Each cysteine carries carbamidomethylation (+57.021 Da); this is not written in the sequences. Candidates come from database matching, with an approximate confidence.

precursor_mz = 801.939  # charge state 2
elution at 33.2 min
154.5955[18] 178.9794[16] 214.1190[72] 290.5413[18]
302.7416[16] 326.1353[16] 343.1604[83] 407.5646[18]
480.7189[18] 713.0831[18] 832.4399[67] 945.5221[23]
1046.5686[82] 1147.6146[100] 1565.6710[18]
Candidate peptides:
1) VNELTTINVNLSSAK (highly likely)
Mods: none; Formula: C68H119N19O25; Monoisotopic mass: 1601.8625 Da; Intensity explained: 47%; Bond coverage: 4 of 14; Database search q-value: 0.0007; Residues the ladder does not order: V1-L4, N8-K15
Marked peaks: {"832.4399": "y8+", "945.5221": "y9+", "1046.5686": "y10+", "1147.6146": "y11+"}

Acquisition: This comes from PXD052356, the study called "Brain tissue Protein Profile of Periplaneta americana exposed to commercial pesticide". The sample was taken from Periplaneta americana. Conditions of this sample: material: brain tissue; treatment: commercial pesticide (Laxman Rekha). Digestion was done with trypsin. Run on Q Exactive, fragmented with HCD.